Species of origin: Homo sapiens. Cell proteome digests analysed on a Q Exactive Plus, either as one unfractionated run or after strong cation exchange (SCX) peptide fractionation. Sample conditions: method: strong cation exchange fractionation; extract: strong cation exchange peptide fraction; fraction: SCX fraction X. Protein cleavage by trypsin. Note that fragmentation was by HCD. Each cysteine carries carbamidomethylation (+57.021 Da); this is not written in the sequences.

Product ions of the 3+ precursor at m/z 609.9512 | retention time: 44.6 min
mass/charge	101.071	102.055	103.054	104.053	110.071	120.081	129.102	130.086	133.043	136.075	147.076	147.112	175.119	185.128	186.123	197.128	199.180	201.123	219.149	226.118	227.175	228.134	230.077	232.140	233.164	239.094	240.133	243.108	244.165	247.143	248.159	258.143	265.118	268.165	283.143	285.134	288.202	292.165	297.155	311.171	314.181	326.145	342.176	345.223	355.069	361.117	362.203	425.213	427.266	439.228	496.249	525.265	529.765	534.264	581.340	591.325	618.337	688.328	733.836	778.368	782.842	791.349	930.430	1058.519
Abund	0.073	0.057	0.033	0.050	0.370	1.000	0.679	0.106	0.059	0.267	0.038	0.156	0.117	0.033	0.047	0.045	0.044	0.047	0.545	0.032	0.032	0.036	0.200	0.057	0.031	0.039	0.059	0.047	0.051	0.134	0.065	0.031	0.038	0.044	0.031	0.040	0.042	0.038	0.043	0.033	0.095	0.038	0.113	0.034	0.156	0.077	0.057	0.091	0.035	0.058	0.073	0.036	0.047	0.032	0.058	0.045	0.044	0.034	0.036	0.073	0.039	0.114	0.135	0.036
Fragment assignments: 147.112 = y1 +K | 248.159 = y2 +T | 362.203 = y3 +N | 525.265 = y4 +Y | 688.328 = y5 +Y | 930.430 = y8 +GGQ | 1058.519 = y9 +K | 529.765 = y9^2+ | 791.349 = y13^2+ | 247.143 = b2 +FV | 129.102 = y1-H2O | 130.086 = y1-NH3 | 782.842 = y13-NH3^2+ | 219.149 = a2 | 186.123 = int. KG | 230.077 = int. DN | 243.108 = int. GGQ | 292.165 = int. YK | 361.117 = int. DNM | 101.071 = imm Q | 104.053 = imm M | 120.081 = imm F | 136.075 = imm Y
Sequence: FVDNMYKGGQYYNTK
Match confidence: 0.99
Alternative assignments: n/a
PTMs: none
Precursor mass error: +1.1 ppm
Bond coverage: 8 of 14
From protein: G-patch domain and KOW motifs-containing protein (GPKOW, Q92917)
Location: 366-380